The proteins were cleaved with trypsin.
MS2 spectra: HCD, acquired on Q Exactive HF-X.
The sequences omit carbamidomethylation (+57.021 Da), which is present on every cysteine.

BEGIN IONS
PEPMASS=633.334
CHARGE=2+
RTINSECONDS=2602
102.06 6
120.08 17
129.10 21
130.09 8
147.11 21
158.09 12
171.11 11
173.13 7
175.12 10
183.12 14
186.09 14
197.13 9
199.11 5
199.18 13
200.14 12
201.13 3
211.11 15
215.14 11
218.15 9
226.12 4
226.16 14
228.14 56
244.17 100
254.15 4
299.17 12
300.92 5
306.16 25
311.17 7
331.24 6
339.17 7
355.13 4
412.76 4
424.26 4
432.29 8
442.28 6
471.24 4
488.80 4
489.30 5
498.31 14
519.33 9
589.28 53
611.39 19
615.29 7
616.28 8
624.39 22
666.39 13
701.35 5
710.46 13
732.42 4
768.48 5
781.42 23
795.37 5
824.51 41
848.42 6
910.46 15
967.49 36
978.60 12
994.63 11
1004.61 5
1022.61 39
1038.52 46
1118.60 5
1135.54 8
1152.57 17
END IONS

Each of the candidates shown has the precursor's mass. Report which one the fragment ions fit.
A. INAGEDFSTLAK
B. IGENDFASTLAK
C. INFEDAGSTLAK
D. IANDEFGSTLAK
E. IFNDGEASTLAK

Option A. Matches (b and y ions) = 12 for A, 6 for B, 7 for C, 7 for D and 5 for E.

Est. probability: 99%
Fragment matches: 102.06 is immonium E; 120.08 is immonium F; 129.10 is y1-H2O; 130.09 is y1-NH3; 147.11 is y1; 200.14 is a2; 201.13 is y2-NH3; 211.11 is b2-NH3; 218.15 is y2; 228.14 is b2; 299.17 is b3; 331.24 is y3; 339.17 is b4-NH3; 432.29 is y4; 519.33 is y5; 666.39 is y6; 781.42 is y7; 910.46 is y8; 967.49 is y9; 1038.52 is y10; 1135.54 is y11-NH3; 1152.57 is y11
Likely interfering peptide: RLIDIVNPTPK/2 at m/z 633.39, with 244.17 is y2; 498.31 is b4; 710.46 is b6; 768.48 is y7; 824.51 is b7; 1022.61 is b9